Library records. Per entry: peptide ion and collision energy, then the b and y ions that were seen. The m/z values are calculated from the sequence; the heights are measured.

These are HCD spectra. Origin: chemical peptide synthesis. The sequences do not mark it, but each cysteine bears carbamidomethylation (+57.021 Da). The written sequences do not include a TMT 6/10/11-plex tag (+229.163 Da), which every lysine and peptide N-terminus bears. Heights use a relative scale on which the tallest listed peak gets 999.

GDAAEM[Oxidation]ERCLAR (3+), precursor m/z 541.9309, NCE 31
(175.12 999) = y1
(246.16 182) = y2
(338.19 545) = y5++
(359.24 91) = y3
(402.22 726) = b2
(402.71 182) = y6++
(473.26 363) = b3
(476.23 454) = y7++
(519.27 363) = y4
(544.29 726) = b4
(553.26 91) = b8++
(611.79 545) = y10++
(633.28 182) = b9++
(673.34 908) = b5
(689.82 363) = b10++
(725.34 908) = b11++

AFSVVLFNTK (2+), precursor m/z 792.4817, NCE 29
(301.21 619) = b1
(376.28 360) = y1
(448.28 430) = b2
(477.32 300) = y2
(535.31 639) = b3
(591.37 440) = y3
(634.38 919) = b4
(642.38 50) = y9++
(733.44 769) = b5
(738.43 679) = y4
(846.53 609) = b6
(851.52 839) = y5
(950.59 999) = y6
(993.60 280) = b7
(1049.66 230) = y7
(1107.64 200) = b8
(1136.69 410) = y8
(1208.69 90) = b9
(1283.76 460) = y9

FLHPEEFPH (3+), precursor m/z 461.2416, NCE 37
(156.08 430) = y1
(253.13 480) = y2
(314.19 100) = b3++
(377.24 769) = b1
(378.17 100) = y6++
(400.20 30) = y3
(427.24 230) = b5++
(490.32 999) = b2
(491.76 290) = b6++
(529.24 40) = y4
(565.30 30) = b7++
(627.38 509) = b3
(658.28 100) = y5
(755.34 40) = y6
(853.48 10) = b5
(982.52 20) = b6

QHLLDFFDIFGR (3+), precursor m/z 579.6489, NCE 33
(120.08 170) = imm. F
(175.12 50) = y1
(232.14 40) = y2
(248.15 320) = b2++
(304.69 360) = b3++
(358.23 200) = b1
(361.23 80) = b4++
(379.21 100) = y3
(418.75 729) = b5++
(492.29 330) = y4
(495.29 999) = b2
(607.32 330) = y5
(608.37 160) = b3
(623.33 60) = b8++
(721.46 30) = b4
(754.39 300) = y6
(836.48 100) = b5
(901.46 230) = y7
(983.55 10) = b6
(1016.48 370) = y8
(1129.57 150) = y9

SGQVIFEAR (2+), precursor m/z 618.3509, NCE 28
(175.12 240) = y1
(246.16 999) = y2
(317.20 80) = b1
(374.22 30) = b2
(375.20 20) = y3
(502.28 90) = b3
(522.27 30) = y4
(601.35 190) = b4
(635.35 30) = y5
(714.43 160) = b5
(734.42 20) = y6
(861.50 70) = b6
(919.50 30) = y8
(990.55 240) = b7
(1061.58 50) = b8

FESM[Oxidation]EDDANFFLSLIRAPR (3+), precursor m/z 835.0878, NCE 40
(175.12 300) = y1
(250.16 20) = y4++
(272.17 250) = y2
(306.70 30) = y5++
(343.21 290) = y3
(363.24 40) = y6++
(377.24 320) = b1
(406.76 70) = y7++
(463.30 60) = y8++
(499.31 50) = y4
(506.28 450) = b2
(536.83 90) = y9++
(593.31 330) = b3
(610.37 120) = y10++
(612.39 60) = y5
(667.39 80) = y11++
(702.91 999) = y12++
(725.48 70) = y6
(740.35 130) = b4
(760.42 470) = y13++
(812.51 200) = y7
(817.94 110) = y14++
(869.39 40) = b5
(882.46 80) = y15++
(925.59 140) = y8
(984.42 80) = b6
(1072.66 120) = y9
(1099.45 110) = b7
(1170.48 60) = b8
(1284.53 70) = b9
(1333.77 30) = y11
(1431.59 10) = b10

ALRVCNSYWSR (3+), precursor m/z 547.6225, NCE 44
(175.12 999) = y1
(262.15 200) = y2
(285.70 140) = b3++
(301.21 480) = b1
(414.29 340) = b2
(415.25 60) = b5++
(448.23 260) = y3
(472.27 220) = b6++
(515.79 250) = b7++
(597.32 110) = b8++
(611.29 110) = y4
(698.33 210) = y5
(733.87 60) = b10++
(972.40 130) = y7
(1030.57 40) = b7
(1071.47 90) = y8